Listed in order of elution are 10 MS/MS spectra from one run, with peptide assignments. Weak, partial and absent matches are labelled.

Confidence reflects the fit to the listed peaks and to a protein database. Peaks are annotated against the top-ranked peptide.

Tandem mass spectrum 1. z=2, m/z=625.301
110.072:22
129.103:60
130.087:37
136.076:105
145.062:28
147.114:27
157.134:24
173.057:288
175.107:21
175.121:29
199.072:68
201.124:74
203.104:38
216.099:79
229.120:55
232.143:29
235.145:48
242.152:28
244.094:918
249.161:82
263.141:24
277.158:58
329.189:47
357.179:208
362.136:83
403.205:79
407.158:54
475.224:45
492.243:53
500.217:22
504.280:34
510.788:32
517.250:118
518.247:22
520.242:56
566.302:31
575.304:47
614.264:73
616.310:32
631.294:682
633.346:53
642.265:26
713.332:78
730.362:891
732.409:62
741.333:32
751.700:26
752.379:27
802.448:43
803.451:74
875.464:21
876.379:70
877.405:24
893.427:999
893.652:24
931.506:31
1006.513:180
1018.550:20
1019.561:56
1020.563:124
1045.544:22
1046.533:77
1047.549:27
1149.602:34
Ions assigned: y1 175.121, y2 232.143, y4 403.205, y5 517.250, y6 631.294, y7 730.362, y8 893.427, y9 1006.513, b2 173.057, b3 244.094, b4 357.179, b5 520.242, y6-NH3 614.264, y7-NH3 713.332, a2 145.062, a3 216.099, int(YV-CO) 235.145, int(GAL) 242.152, int(LY-CO) 249.161, int(YV) 263.141, int(LY) 277.158, immonium Y 136.076
Best hit: DGALYVNNGNGR, probability 99%
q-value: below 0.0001; Protein match: Bacterial extracellular solute-binding protein (DEACI_1310, A0A8S0XVX2)

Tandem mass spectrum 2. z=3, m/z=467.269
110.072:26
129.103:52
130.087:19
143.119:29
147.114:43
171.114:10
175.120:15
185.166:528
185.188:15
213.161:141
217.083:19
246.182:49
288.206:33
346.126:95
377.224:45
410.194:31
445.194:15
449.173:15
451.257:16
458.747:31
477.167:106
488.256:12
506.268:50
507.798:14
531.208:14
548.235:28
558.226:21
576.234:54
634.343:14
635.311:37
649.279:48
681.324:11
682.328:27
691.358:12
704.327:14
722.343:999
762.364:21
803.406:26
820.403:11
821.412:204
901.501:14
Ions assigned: y1 147.114, y2 246.182, y8 901.501, y8++ 451.257, y9++ 507.798, y1-H2O 129.103, y1-NH3 130.087
Best hit: TNGLLTEEKAPVK, probability 90%
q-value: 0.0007; Protein match: ATP synthase gamma chain (atpG, A0A8S0XUT9)
Probable co-eluting peptide: LVSEEMVK, charge 2, m/z 467.75; its peaks: b2 213.161, y3 377.224, y4 506.268, y5 635.311, y6 722.343, y7 821.412

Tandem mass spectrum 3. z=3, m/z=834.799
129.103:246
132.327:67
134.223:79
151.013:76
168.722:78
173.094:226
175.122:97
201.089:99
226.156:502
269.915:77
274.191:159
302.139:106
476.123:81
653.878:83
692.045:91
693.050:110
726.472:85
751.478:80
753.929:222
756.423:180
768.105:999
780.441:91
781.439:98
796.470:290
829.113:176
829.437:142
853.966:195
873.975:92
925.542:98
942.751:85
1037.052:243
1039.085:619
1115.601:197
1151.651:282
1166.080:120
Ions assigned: y1 175.122, y2 274.191, y7 796.470, y19++ 1039.085, y21++ 1151.651, y21+++ 768.105, b2 201.089, b14++ 753.929, b16++ 853.966, b15-H2O++ 780.441, a2 173.094, p-NH3+++ 829.113
Best hit: AEPKPAEVRESIAKAEPKPAEVR, probability 90%
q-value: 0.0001; Protein match: Beta-defensin antibiotic antimicrobial defensin beta signal defensin bd-32 defb-32 (DEACI_2519, A0A8S0W8J0)

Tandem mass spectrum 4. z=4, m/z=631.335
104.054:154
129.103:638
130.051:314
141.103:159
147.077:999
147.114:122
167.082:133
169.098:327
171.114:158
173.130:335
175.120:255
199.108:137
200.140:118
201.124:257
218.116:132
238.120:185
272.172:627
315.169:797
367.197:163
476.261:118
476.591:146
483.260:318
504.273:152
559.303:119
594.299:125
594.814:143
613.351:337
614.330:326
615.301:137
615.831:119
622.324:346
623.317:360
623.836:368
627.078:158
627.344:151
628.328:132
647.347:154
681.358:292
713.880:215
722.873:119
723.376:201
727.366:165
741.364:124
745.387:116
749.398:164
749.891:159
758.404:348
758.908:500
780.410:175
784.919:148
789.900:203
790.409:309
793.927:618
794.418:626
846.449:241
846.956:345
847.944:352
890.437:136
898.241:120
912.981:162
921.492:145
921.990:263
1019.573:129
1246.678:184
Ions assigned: y1 147.077, y2 218.116, y3 315.169, y5 483.260, y7 681.358, b2 200.140, b11 1246.678, b11++ 623.836, b13++ 722.873, b14++ 758.404, b15++ 793.927, b18++ 921.492, y1-NH3 130.051, b13-H2O++ 713.880, b14-H2O++ 749.398, b14-NH3++ 749.891, b15-H2O++ 784.919, b18-NH3++ 912.981, p-NH3++++ 627.078, int(APTP) 367.197, b13++ M+1 723.376, b14++ M+1 758.908, b18++ M+1 921.990
Best hit: KATIKYAHGFEPTAAPSAPTPAPAQ, probability 90%
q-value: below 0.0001

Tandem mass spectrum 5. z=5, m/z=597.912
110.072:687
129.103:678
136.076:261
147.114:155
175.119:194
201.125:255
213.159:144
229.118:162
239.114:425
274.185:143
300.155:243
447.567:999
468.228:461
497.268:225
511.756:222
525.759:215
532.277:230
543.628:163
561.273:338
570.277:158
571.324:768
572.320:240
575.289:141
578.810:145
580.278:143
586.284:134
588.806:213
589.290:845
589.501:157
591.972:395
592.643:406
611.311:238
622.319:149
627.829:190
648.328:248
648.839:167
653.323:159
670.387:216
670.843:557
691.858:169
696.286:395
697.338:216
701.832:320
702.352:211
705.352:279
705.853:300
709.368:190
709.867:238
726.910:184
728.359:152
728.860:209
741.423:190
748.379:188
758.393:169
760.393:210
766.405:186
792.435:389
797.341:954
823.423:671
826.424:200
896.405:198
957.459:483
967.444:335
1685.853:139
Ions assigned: y1 175.119, y10++ 497.268, y11++ 578.810, y12++ 622.319, y13++ 670.843, y13+++ 447.567, y14++ 728.359, b7 758.393, b12++ 627.829, b13++ 709.368, b15++ 823.423, immonium H 110.072, immonium Y 136.076, b13++ M+1 709.867, y14++ M+1 728.860
Best hit: GRPVQGYKVGPDYIDPSYHAAATGRPGR, probability 90%
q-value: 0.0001; Protein match: Cobyrinate a,c-diamide synthase (cbiA, A0A8S0WZD9)

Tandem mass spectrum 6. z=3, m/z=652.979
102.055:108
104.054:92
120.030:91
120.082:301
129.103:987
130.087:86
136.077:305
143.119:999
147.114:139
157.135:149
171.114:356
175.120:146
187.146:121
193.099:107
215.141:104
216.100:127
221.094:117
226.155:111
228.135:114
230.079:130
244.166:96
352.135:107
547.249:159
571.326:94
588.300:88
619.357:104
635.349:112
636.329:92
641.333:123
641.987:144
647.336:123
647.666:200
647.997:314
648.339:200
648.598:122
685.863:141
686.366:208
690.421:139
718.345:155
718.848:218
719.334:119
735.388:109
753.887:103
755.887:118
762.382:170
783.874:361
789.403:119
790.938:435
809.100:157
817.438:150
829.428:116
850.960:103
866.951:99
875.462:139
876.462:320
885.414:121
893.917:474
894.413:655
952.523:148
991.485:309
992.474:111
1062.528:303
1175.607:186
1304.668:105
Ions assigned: y1 147.114, y5 619.357, y7 876.462, y8 991.485, y9 1062.528, y10 1175.607, y10++ 588.300, y11 1304.668, y12++ 718.345, y13++ 783.874, y15++ 893.917, b2 171.114, b3 228.135, y1-H2O 129.103, y1-NH3 130.087, y15-NH3++ 885.414, a2 143.119, int(GYM) 352.135, immonium E 102.055, immonium M 104.054, immonium Y 136.077, y12++ M+1 718.848, y15++ M+1 894.413
Best hit: AVGYMMELADEQTSRQK, probability 99%
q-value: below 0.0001; Protein match: Lactose synthase/undecaprenyldiphospho-muramoylpentapeptide beta-N-acetylglucosaminyltransferase (DEACI_0080, A0A8S0W1K8)

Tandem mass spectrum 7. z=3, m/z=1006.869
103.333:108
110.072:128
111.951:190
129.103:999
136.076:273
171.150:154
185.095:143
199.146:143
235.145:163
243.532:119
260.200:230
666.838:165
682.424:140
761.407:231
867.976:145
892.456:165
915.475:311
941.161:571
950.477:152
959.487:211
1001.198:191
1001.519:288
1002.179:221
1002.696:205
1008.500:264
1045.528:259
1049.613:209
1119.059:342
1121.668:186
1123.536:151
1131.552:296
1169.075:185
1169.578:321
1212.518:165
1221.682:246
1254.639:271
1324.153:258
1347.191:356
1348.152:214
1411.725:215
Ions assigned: y2 260.200, y10 1049.613, y12 1221.682, y18++ 915.475, y23++ 1169.075, b2 199.146, b7 682.424, y1-H2O 129.103, y19-NH3++ 950.477, a2 171.150, p-NH3+++ 1001.198, immonium H 110.072, immonium Y 136.076, y23++ M+1 1169.578
Best hit: VVKGQGLTFATSPMGADHTAGYAVTANILK, probability 60%; none of these, probability 40%

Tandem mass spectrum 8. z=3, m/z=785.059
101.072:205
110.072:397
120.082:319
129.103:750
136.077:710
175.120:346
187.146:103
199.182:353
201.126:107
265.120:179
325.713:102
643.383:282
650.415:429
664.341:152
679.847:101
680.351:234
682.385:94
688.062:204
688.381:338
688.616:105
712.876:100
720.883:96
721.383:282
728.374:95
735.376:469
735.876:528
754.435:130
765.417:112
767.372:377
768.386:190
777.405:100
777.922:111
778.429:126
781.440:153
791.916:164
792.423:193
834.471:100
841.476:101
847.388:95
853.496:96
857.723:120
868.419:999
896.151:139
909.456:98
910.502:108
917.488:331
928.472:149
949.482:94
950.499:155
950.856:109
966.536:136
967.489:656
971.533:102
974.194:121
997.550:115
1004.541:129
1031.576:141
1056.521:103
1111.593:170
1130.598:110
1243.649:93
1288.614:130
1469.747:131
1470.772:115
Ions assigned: y1 175.120, y6 767.372, y7 868.419, y8 967.489, b8 909.456, y8-H2O 949.482, immonium Q 101.072, immonium F 120.082, immonium Y 136.077
Best hit: LKNFGYDAYTNVVTSTQFER, probability 90%
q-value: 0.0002; Protein match: Dihydroprymidine dehydrogenase domain II, 4Fe-4S cluster (DEACI_4127, A0A8S0WRH5)
Probable co-eluting peptide: LIQGGETKEYLAHLIPEGGYNAMPKLHR, charge 4, m/z 784.67; its peaks: y5 650.415, y8 966.536, y11 1243.649, y13 1469.747

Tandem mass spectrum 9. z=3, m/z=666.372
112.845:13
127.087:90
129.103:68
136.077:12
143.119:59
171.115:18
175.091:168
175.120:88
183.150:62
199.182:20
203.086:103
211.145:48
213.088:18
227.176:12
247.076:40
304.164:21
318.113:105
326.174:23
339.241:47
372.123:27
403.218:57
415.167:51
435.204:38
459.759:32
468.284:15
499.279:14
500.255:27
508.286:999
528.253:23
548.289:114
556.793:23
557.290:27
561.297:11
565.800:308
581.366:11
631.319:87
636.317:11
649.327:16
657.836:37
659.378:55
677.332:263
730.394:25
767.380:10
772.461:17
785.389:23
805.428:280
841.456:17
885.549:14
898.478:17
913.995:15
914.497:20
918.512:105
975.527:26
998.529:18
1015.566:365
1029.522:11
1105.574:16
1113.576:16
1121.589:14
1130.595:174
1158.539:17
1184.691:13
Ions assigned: y1 175.120, y5 659.378, y6 772.461, y7 885.549, y10 1184.691, y16++ 913.995, b2 171.115, a2 143.119, y16++ M+1 914.497
Best hit: AVGEDIVEGEILLPIHHR, probability 90%
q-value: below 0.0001; Protein match: Molybdopterin molybdenumtransferase (DEACI_1417, A0A8S0W7T0)
Probable co-eluting peptide: AMDPLKELMER, charge 2, m/z 666.84; its peaks: b2 203.086, y2 304.164, b3 318.113, b4 415.167, y3 435.204, b5 528.253, y4 548.289, y5 677.332, b7 785.389, y6 805.428, b8 898.478, y7 918.512, y8 1015.566, b9 1029.522, y9 1130.595

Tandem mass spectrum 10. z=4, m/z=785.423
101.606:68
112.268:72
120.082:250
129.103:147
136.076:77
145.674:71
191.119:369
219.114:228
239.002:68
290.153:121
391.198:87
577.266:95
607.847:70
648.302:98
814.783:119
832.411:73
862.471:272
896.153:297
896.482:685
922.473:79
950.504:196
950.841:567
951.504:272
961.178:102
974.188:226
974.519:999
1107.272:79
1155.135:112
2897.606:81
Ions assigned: y3 391.198, y5 577.266, y6 648.302, y8 832.411, y25+++ 862.471, y26+++ 896.153, y27+++ 950.504, y28+++ 974.188, b2 219.114, b3 290.153, a2 191.119, immonium F 120.082, immonium Y 136.076, y26+++ M+1 896.482, y27+++ M+1 950.841
Best hit: AFAYTGSTARPVLATIRPNTFAIAAADESR, probability 90%
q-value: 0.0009; Protein match: Electron transfer flavoprotein subunit alpha (DEACI_0460, A0A8S0WVS4)

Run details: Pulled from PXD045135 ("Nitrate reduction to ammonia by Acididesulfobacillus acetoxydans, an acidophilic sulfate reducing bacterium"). Sample from Acididesulfobacillus acetoxydans. Protein digestion was performed with trypsin. Fragment spectra were generated by HCD and measured on Orbitrap Exploris 480.